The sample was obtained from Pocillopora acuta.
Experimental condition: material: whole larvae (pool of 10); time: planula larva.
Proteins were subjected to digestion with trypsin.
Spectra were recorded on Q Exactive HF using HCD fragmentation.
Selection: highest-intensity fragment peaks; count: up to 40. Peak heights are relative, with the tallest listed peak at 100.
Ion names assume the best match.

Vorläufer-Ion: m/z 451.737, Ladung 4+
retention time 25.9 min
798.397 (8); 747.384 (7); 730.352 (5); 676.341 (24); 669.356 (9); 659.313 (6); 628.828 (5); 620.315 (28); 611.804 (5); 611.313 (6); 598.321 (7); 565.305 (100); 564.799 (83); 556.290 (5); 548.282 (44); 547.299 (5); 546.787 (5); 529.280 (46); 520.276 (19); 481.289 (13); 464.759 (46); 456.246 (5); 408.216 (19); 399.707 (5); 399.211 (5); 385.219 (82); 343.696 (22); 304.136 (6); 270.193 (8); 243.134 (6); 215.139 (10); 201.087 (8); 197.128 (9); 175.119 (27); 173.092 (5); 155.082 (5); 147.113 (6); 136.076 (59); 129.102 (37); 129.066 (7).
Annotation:
175.12	y1 +R
343.70	y5++
408.22	y6++ +E
464.76	y7++ +I
529.28	y8++ +E
564.80	y9++ +A
628.83	y10++ +Q
270.19	b2 +RL
385.22	b3 +D
548.28	b4 +Y
676.34	b5 +Q
747.38	b6 +A
598.32	y4-NH3
669.36	y5-NH3
798.40	y6-NH3
399.21	y6-H2O++
399.71	y6-NH3++
456.25	y7-NH3++
520.28	y8-H2O++
556.29	y9-NH3++
620.32	y10-NH3++
659.31	b5-NH3
730.35	b6-NH3
173.09	AE-CO internal
201.09	AE internal
215.14	EI-CO internal
243.13	EI internal
136.08	immonium Y
565.31	y9++ 13C
Candidates, best first:
1. RLDYQAEIEAFHRR (near certain, 99%)
Mods: none; Molecular formula: C79H122N26O23; Share of listed intensity explained: 87%; Bond coverage: 9 of 13; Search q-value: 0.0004; Neutral mass: 1802.919 Da; Order taken from the database: R1-L2, A10-R13